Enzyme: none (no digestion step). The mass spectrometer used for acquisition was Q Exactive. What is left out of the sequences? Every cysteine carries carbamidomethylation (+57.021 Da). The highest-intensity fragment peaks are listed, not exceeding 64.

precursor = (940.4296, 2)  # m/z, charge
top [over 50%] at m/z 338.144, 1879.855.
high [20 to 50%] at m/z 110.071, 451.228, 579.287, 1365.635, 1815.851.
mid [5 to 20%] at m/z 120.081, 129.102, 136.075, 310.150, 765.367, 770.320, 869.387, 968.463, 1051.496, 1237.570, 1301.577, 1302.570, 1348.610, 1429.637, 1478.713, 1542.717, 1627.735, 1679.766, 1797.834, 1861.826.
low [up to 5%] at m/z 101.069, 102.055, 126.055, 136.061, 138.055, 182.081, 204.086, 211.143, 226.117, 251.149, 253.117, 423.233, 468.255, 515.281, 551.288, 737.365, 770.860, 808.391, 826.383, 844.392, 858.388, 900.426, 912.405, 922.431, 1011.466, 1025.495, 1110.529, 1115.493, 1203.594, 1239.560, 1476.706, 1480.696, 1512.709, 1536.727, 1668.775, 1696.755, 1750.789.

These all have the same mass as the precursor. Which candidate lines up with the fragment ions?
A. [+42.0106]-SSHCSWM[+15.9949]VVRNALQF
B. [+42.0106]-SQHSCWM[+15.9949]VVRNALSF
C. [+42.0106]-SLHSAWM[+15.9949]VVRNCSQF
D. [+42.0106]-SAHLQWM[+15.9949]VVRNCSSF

It's D: [+42.0106]-SAHLQWM[+15.9949]VVRNCSSF. How many b and y ions does each candidate match? 1 for A, 4 for B, 1 for C and 19 for D.

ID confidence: almost certain
Identified fragments: 101.069 imm(Q); 102.055 a1; 110.071 imm(H); 120.081 imm(F); 251.149 internal-HL; 253.117 y2; 310.150 a3; 338.144 b3; 423.233 a4; 451.228 b4; 551.288 a5; 579.287 b5; 737.365 a6; 765.367 b6; 770.320 y6; 770.860 b12²⁺; 869.387 y7; 912.405 b7; 968.463 y8; 1011.466 b8; 1051.496 y9-CH4SO; 1110.529 b9; 1115.493 y9; 1237.570 y10-CH4SO; 1301.577 y10; 1302.570 y10 13C; 1365.635 y11-CH4SO; 1429.637 y11; 1476.706 b12-CH4SO; 1478.713 y12-CH4SO; 1542.717 y12; 1627.735 b13; 1679.766 y13; 1696.755 b14-H2O; 1750.789 y14; 1879.855 precursor